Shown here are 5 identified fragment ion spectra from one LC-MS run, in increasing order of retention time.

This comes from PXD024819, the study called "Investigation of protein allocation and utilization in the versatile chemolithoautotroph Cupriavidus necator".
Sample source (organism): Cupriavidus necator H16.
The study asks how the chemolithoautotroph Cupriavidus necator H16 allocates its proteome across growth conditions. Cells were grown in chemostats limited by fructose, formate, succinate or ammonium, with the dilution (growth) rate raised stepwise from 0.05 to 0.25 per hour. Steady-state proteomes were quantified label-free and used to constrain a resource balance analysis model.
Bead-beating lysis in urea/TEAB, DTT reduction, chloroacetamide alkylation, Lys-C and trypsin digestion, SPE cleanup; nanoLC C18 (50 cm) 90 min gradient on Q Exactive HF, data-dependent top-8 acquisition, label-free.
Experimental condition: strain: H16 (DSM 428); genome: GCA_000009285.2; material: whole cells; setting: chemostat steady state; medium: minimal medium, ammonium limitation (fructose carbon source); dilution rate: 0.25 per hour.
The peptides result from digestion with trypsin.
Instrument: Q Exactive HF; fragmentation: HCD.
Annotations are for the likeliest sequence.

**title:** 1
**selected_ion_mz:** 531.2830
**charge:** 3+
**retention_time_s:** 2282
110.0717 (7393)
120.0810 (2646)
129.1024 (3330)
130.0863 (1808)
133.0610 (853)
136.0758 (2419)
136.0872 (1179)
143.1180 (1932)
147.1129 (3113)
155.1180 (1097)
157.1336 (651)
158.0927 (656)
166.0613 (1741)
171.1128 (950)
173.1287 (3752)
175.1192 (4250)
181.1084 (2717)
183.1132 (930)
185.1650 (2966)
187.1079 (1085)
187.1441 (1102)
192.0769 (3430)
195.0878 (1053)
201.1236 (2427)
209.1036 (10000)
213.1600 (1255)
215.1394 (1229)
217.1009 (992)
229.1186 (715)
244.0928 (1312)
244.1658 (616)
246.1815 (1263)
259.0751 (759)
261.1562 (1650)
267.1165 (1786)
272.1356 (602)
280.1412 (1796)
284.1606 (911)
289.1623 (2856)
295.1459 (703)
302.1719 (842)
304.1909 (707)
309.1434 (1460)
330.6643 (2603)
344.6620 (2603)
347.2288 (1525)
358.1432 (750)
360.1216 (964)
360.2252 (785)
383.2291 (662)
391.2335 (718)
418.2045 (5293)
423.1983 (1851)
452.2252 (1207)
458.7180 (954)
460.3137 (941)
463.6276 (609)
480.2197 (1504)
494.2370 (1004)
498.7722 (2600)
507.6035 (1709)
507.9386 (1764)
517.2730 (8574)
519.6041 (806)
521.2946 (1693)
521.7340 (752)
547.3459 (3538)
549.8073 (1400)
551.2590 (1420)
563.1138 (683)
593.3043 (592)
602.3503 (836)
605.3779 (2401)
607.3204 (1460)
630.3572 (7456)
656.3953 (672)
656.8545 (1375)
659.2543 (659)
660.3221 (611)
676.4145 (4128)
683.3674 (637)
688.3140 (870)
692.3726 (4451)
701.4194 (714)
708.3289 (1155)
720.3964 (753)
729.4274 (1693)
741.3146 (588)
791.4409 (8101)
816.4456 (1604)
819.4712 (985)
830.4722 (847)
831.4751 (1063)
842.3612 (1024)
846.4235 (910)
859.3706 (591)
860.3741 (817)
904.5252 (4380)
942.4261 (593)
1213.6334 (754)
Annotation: 175.1192 [y1 +R]; 605.3779 [y5]; 676.4145 [y6 +A]; 791.4409 [y7 +D]; 904.5252 [y8 +L]; 521.2946 [y9^2 +H]; 549.8073 [y10^2 +G]; 1213.6334 [y11 +N(+0.98)]; 607.3204 [y11^2]; 656.8545 [y12^2 +V]; 692.3726 [y13^2 +A]; 507.6035 [y14^3 +H]; 209.1036 [b2 +AH]; 280.1412 [b3 +A]; 494.2370 [b5 +VN(+0.98)]; 551.2590 [b6 +G]; 688.3140 [b7 +H]; 344.6620 [b7^2]; 458.7180 [b9^2 +LD]; 158.0927 [y1-NH3]; 683.3674 [y13-H2O^2]; 181.1084 [a2]; 660.3221 [a7]; 244.0928 [int. DAG]; 423.1983 [int. HAVN(+0.98)]; 110.0717 [Imm-H]; 120.0810 [Imm-F]; 507.9386 [y14^3 M+1]
Match: AHAVN(+0.98)GHLDAGFLLR
Reliability: 0.99
Cleavages seen: 11 of 14
Measured neutral mass: 1590.827 Da

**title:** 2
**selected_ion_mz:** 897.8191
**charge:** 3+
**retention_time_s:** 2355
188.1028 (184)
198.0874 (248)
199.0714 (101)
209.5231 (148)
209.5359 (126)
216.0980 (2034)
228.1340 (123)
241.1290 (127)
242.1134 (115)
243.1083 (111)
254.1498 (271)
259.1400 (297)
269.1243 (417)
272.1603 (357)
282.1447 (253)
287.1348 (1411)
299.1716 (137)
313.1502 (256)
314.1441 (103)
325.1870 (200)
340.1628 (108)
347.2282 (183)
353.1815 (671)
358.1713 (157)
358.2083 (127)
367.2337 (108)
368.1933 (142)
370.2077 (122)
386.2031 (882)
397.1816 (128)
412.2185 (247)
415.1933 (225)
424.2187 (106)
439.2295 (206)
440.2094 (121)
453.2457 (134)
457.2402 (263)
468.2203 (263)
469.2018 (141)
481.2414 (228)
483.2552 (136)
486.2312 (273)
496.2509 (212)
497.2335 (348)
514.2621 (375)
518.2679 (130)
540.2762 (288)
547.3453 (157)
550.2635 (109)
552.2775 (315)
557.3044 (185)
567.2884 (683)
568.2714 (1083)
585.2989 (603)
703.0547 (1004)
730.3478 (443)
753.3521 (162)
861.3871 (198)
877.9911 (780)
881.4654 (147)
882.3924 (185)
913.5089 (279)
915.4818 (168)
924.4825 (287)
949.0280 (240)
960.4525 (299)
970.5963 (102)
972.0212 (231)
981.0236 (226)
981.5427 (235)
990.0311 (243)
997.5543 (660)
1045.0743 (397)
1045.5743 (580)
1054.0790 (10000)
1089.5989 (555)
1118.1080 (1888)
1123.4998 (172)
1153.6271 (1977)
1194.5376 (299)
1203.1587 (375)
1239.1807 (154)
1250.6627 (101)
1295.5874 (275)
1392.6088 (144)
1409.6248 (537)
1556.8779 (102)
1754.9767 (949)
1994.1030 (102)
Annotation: 347.2282 [y3 +SIK]; 547.3453 [y5 +SL]; 970.5963 [y9]; 1556.8779 [y16]; 1754.9767 [y18 +PT]; 877.9911 [y18^2]; 913.5089 [y19^2 +A]; 949.0280 [y20^2 +A]; 1994.1030 [y21 +P]; 997.5543 [y21^2]; 1054.0790 [y22^2 +P(+15.99)]; 1089.5989 [y23^2 +A]; 1118.1080 [y24^2 +G]; 1153.6271 [y25^2 +A]; 1203.1587 [y26^2 +V]; 216.0980 [b2 +NT]; 287.1348 [b3 +A]; 386.2031 [b4 +V]; 457.2402 [b5 +A]; 514.2621 [b6 +G]; 585.2989 [b7 +A]; 1045.0743 [y22-H2O^2]; 1045.5743 [y22-NH3^2]; 198.0874 [b2-H2O]; 199.0714 [b2-NH3]; 269.1243 [b3-H2O]; 368.1933 [b4-H2O]; 439.2295 [b5-H2O]; 440.2094 [b5-NH3]; 496.2509 [b6-H2O]; 497.2335 [b6-NH3]; 567.2884 [b7-H2O]; 568.2714 [b7-NH3]; 188.1028 [a2]; 259.1400 [a3]; 358.2083 [a4]; 557.3044 [a7]; 228.1340 [int. VAG]; 242.1134 [int. GAP(+15.99)]; 254.1498 [int. TAV-H2O]; 272.1603 [int. TAV]; 282.1447 [int. AP(+15.99)P]; 299.1716 [int. AVAG]; 313.1502 [int. AGAP(+15.99)]; 353.1815 [int. AP(+15.99)PA]
Match: NTAVAGAP(+15.99)PAAPTGSGAASRPNVLSLSIK
Reliability: 0.90
Cleavages seen: 14 of 28
Measured neutral mass: 2690.435 Da

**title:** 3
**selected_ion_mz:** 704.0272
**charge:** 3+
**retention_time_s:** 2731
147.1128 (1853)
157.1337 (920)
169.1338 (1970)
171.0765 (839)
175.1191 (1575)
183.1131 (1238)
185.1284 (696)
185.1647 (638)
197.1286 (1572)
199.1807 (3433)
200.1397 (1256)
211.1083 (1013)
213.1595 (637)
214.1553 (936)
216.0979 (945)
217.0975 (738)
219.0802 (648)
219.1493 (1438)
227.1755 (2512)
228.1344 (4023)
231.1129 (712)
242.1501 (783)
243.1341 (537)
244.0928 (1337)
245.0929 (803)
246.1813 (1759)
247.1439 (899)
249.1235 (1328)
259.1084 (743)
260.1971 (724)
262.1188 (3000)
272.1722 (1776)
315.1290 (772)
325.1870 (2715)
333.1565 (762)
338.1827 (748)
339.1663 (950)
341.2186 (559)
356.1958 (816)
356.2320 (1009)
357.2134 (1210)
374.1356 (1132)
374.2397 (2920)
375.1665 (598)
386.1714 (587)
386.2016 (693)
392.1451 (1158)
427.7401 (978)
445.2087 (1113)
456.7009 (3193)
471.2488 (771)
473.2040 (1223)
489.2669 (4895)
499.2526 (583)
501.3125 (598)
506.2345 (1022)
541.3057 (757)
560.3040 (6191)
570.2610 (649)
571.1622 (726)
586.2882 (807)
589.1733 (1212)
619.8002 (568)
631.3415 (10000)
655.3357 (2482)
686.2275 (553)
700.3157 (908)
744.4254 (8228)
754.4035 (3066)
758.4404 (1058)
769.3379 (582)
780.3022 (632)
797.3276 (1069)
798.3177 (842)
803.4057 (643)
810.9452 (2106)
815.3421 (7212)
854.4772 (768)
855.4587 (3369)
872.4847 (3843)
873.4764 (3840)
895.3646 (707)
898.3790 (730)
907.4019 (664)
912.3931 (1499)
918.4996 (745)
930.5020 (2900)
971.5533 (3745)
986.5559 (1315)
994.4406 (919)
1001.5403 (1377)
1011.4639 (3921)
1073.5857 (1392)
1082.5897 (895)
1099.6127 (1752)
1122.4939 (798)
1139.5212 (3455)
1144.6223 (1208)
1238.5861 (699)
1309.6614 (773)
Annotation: 147.1128 [y1 +K]; 246.1813 [y2 +V]; 374.2397 [y3 +Q]; 489.2669 [y4 +N(+0.98)]; 560.3040 [y5 +A]; 631.3415 [y6 +A]; 744.4254 [y7 +L]; 872.4847 [y8 +Q]; 971.5533 [y9 +V]; 1099.6127 [y10 +Q]; 227.1755 [b2 +LL]; 471.2488 [b4 +ED]; 700.3157 [b6 +ND]; 815.3421 [b7 +D]; 912.3931 [b8 +P]; 1011.4639 [b9 +V]; 1139.5212 [b10 +Q]; 1238.5861 [b11 +V]; 356.2320 [y3-H2O]; 357.2134 [y3-NH3]; 855.4587 [y8-NH3]; 1082.5897 [y10-NH3]; 797.3276 [b7-H2O]; 798.3177 [b7-NH3]; 895.3646 [b8-NH3]; 994.4406 [b9-NH3]; 1122.4939 [b10-NH3]; 199.1807 [a2]; 157.1337 [int. LA-CO]; 169.1338 [int. PV-CO]; 185.1284 [int. LA]; 197.1286 [int. PV]; 200.1397 [int. VQ-CO]; 214.1553 [int. QL-CO]; 216.0979 [int. N(+0.98)Q-CO]; 228.1344 [int. VQ]; 242.1501 [int. QL]; 243.1341 [int. LE]; 244.0928 [int. N(+0.98)Q]; 315.1290 [int. AN(+0.98)Q]; 325.1870 [int. PVQ]; 341.2186 [int. VQL]; 356.1958 [int. QVQ]
Match: LLEDNDDPVQVQLAAN(+0.98)QVK
Reliability: 0.99
Cleavages seen: 15 of 18
Measured neutral mass: 2109.060 Da

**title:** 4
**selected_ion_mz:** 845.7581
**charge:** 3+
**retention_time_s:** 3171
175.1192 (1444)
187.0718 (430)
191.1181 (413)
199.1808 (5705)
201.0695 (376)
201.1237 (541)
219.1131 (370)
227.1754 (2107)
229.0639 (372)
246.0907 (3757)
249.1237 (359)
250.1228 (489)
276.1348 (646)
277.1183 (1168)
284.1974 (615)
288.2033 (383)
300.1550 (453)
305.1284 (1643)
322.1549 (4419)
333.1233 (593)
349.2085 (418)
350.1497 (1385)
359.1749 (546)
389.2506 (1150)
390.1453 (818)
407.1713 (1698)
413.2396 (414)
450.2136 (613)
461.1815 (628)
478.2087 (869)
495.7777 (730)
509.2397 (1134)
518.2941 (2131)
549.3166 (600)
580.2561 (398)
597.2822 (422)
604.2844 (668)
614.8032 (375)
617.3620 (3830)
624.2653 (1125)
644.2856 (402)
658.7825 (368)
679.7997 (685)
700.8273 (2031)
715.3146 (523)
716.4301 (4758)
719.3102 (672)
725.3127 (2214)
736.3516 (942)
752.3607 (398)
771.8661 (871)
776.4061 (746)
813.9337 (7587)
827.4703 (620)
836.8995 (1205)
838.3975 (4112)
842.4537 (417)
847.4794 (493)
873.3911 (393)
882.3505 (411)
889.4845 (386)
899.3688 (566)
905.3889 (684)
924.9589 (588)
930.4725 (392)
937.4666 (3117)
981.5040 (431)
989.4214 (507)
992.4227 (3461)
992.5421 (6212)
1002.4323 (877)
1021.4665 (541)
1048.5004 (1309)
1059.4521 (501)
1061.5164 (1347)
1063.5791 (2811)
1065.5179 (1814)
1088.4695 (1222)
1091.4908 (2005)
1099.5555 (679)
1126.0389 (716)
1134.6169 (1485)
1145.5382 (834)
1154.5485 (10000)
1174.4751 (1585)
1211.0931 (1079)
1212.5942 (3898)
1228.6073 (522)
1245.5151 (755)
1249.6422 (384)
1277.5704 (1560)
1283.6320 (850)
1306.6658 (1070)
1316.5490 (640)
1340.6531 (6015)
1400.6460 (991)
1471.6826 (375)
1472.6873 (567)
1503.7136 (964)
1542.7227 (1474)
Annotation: 175.1192 [y1 +R]; 288.2033 [y2 +I]; 389.2506 [y3 +T]; 518.2941 [y4 +E]; 617.3620 [y5 +V]; 716.4301 [y6 +V]; 992.5421 [y8 +FE]; 1063.5791 [y9 +A]; 1134.6169 [y10 +A]; 1249.6422 [y11 +D]; 1306.6658 [y12 +G]; 924.9589 [y16^2]; 981.5040 [y17^2 +L]; 1061.5164 [y18^2 +C(+57.02)]; 1126.0389 [y19^2 +E]; 1154.5485 [y20^2 +G]; 1211.0931 [y21^2 +L]; 227.1754 [b2 +LL]; 284.1974 [b3 +G]; 413.2396 [b4 +E]; 842.4537 [b7 +C(+57.02)LR]; 1099.5555 [b9 +EQ]; 1228.6073 [b10 +E]; 614.8032 [b10^2]; 1400.6460 [b12 +GD]; 700.8273 [b12^2]; 1471.6826 [b13 +A]; 736.3516 [b13^2]; 1542.7227 [b14 +A]; 771.8661 [b14^2]; 827.4703 [y7-H2O]; 838.3975 [y15-NH3^2]; 1145.5382 [y20-H2O^2]; 199.1808 [a2]; 187.0718 [int. GE]; 191.1181 [int. AF-CO]; 219.1131 [int. AF]; 249.1237 [int. FE-CO]; 277.1183 [int. FE]; 300.1550 [int. LGE]; 1472.6873 [b13 M+1]
Match: LLGEC(+57.02)LREQEGDAAFEVVETIR at M+1
Reliability: 0.99
Cleavages seen: 19 of 21
Measured neutral mass: 2534.252 Da (M+1 peak)

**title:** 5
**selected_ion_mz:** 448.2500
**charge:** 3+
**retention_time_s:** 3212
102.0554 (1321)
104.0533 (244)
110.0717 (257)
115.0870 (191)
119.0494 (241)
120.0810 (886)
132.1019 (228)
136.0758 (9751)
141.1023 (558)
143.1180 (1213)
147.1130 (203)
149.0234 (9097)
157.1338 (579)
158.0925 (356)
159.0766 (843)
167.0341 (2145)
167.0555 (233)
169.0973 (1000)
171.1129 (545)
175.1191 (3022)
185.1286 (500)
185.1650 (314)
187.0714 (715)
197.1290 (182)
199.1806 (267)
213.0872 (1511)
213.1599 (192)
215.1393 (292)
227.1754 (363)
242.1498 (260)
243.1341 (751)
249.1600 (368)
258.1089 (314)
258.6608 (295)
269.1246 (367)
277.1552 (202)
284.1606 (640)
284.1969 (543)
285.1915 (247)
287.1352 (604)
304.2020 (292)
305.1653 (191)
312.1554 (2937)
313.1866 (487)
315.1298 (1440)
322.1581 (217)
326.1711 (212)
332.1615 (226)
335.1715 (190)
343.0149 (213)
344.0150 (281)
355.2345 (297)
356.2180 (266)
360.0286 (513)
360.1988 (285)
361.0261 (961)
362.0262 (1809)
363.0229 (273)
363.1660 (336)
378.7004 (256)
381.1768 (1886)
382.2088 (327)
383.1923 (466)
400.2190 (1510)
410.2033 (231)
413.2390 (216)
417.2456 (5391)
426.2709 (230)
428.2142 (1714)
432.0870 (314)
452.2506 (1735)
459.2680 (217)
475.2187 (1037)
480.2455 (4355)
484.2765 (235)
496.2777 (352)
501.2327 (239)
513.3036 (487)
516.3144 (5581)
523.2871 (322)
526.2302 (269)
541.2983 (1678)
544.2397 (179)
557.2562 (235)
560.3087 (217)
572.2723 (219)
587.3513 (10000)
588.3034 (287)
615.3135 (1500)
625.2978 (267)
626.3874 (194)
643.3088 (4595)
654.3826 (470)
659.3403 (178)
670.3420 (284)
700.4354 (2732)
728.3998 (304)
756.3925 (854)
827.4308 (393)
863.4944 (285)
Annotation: 175.1191 [y1 +R]; 417.2456 [y3 +LE]; 516.3144 [y4 +V]; 258.6608 [y4^2]; 587.3513 [y5 +A]; 700.4354 [y6 +L]; 863.4944 [y7 +Y]; 169.0973 [b2 +PA]; 381.1768 [b4 +PD]; 480.2455 [b5 +V]; 643.3088 [b6 +Y]; 756.3925 [b7 +L]; 827.4308 [b8 +A]; 158.0925 [y1-NH3]; 287.1352 [y2-NH3]; 400.2190 [y3-NH3]; 363.1660 [b4-H2O]; 625.2978 [b6-H2O]; 141.1023 [a2]; 452.2506 [a5]; 615.3135 [a6]; 728.3998 [a7]; 143.1180 [int. AV-CO]; 157.1338 [int. LA-CO]; 171.1129 [int. AV]; 185.1286 [int. LA]; 185.1650 [int. VL-CO]; 213.0872 [int. PD]; 213.1599 [int. VL]; 215.1393 [int. LE-CO]; 243.1341 [int. LE]; 249.1600 [int. YL-CO]; 277.1552 [int. YL]; 284.1969 [int. LAV]; 312.1554 [int. PDV]; 383.1923 [int. APDV]; 413.2390 [int. AVLE]; 475.2187 [int. PDVY]; 588.3034 [int. PDVYL]; 659.3403 [int. PDVYLA]; 102.0554 [Imm-E]; 136.0758 [Imm-Y]
Match: PAPDVYLAVLER
Reliability: 0.99
Cleavages seen: 8 of 11
Measured neutral mass: 1341.728 Da